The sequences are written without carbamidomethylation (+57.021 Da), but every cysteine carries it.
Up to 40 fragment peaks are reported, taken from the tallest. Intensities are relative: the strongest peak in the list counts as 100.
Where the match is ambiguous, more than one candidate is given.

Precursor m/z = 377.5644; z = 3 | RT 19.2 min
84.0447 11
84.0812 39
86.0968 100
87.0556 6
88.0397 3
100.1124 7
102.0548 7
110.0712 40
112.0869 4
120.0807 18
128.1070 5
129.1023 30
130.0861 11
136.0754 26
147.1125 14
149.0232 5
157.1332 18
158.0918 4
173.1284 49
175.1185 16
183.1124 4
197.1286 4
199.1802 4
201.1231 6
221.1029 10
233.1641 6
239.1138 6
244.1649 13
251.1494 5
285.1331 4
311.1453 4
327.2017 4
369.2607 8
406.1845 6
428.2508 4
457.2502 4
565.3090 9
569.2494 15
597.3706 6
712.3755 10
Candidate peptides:
  RVLIDHIHK - good, 90%
Modified residues: none; Chemical formula: C51H87N17O12; Calculated mass: 1129.6720 Da; Share of listed intensity explained: 52%; Bond coverage: 3 of 8
Matched peaks:
| m/z | ion |
|---|---|
| 84.08 | imm. K-NH3 |
| 86.10 | imm. L/I |
| 88.04 | imm. D |
| 110.07 | imm. H |
| 112.09 | imm. R-NH3 |
| 120.08 | b2-NH3 2+ |
| 129.10 | y1-H2O |
| 130.09 | y1-NH3 |
| 147.11 | y1 |
| 233.16 | b4-NH3 2+ |
| 369.26 | b3 |
| 597.37 | b5 |

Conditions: Species of origin: Schistosoma mansoni. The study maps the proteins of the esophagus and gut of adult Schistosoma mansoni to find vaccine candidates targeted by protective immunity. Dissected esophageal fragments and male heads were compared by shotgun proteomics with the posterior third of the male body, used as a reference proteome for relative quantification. Recorded for this sample: material: male posterior third (back end); time: adult, 45 days after mouse infection; sex: male. Digestion enzyme: trypsin.